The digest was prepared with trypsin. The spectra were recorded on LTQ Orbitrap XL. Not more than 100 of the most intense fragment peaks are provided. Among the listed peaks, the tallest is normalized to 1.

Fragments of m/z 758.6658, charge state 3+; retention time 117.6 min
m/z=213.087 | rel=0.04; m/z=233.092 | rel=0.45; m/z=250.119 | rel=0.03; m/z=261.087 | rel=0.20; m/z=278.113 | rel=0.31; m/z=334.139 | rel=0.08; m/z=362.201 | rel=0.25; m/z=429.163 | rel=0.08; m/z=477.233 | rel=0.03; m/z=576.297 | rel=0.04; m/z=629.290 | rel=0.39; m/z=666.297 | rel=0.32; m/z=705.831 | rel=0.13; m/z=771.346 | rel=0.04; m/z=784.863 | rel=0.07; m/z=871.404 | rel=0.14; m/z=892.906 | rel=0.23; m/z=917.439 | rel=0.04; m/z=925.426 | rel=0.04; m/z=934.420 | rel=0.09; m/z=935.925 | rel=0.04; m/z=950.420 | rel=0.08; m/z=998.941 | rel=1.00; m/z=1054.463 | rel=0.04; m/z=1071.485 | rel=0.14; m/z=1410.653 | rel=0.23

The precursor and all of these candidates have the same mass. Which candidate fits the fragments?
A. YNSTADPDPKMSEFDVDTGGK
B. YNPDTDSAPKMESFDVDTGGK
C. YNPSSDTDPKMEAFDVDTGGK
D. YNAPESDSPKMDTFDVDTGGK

B, namely YNPDTDSAPKMESFDVDTGGK.

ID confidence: 0.99
What each peak is:
mz,ion
998.941,y19 2+
666.297,y19 3+
278.113,b2
362.201,y4
1410.653,y13
892.906,y17 2+
261.087,b2-NH3
1071.485,b10-H2O
705.831,y13 2+
429.163,PDTD internal
950.420,y18 2+
784.863,y15 2+
925.426,y9
213.087,PD internal
1054.463,y10
576.297,y6
250.119,a2
477.233,y5